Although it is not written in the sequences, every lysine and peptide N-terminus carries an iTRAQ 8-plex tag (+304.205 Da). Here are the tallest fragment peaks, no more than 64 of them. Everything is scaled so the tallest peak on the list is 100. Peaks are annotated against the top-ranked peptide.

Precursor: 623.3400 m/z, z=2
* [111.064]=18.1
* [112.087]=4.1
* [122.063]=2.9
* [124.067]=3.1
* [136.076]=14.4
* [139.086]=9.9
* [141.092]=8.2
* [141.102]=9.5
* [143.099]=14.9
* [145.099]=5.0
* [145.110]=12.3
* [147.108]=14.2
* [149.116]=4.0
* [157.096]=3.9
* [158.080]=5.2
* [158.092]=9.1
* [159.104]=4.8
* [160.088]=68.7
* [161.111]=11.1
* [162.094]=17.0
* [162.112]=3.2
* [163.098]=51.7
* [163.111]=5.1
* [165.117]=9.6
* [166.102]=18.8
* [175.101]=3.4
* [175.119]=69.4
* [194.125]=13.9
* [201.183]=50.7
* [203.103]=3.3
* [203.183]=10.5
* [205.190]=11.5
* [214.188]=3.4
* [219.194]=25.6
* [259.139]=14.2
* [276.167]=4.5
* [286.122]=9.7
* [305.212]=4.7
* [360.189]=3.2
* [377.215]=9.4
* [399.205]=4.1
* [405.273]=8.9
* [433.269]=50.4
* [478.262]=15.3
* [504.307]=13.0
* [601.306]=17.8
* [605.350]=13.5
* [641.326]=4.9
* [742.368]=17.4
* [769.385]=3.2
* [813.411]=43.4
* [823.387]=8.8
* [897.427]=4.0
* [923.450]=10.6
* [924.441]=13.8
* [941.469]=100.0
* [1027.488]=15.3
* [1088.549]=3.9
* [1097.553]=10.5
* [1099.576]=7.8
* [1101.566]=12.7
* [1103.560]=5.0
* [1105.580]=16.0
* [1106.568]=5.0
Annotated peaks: y1 at 175.119; b1 at 433.269; y7 at 813.411; y6 at 742.368; y4 at 478.262; Y immonium at 136.076; y2-NH3 at 259.139; b3 at 605.350; b2 at 504.307; y3 at 377.215; y1-NH3 at 158.092; a1 at 405.273; y5 at 641.326; tag ion at 305.212; y2 at 276.167; R-NH3 immonium at 112.087; y3-NH3 at 360.189
Top hit: QATYTTTR (almost certain)
Elemental formula: C46[13C]7H88N15[15N]O18
Mass error: -1.1 ppm
From protein: Solute carrier family 25 member 11 (A0A3Q1EJX2)
Stretches of unproven order: none

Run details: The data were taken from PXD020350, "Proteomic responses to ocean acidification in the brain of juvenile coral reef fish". Derived from Acanthochromis polyacanthus. Proteolysis was carried out with trypsin. Mass spectrometer used: Q Exactive HF.